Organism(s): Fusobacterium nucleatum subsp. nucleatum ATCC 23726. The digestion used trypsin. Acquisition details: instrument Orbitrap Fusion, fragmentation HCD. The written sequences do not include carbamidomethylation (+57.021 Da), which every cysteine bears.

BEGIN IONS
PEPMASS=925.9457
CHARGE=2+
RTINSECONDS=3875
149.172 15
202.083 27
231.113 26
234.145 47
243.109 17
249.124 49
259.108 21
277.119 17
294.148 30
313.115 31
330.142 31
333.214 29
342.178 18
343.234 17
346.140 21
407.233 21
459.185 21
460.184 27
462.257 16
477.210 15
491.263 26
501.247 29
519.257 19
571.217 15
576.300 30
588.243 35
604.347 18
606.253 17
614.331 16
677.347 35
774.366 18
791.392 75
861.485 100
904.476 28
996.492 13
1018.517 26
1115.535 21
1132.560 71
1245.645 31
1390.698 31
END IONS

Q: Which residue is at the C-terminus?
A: Lysine, written K.

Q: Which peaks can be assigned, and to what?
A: int(SN) = 202.08, y2 = 234.15, int(NQ) = 243.11, a2 = 249.12, b2-H2O = 259.11, b2 = 277.12, int(SNQ) = 330.14, y3 = 333.21, int(INN) = 342.18, b3-H2O = 346.14, int(NTNE) = 459.19, b4-H2O = 460.18, y4 = 462.26, int(FSNQ) = 477.21, y9-NH3(2+) = 501.25, y5 = 576.30, b5-H2O = 588.24, b5 = 606.25, y6 = 677.35, y7-NH3 = 774.37, y7 = 791.39, y8 = 904.48, y9 = 1018.52, y10-NH3 = 1115.54, y10 = 1132.56, y11 = 1245.65

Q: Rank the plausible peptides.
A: EFSNQINNINTNEVSK
Chance of being right: 0.99
Other possibilities: none

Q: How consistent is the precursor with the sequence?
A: The theoretical m/z is 925.9476, which gives an error of -2.0 ppm.

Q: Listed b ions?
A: b2 and b5.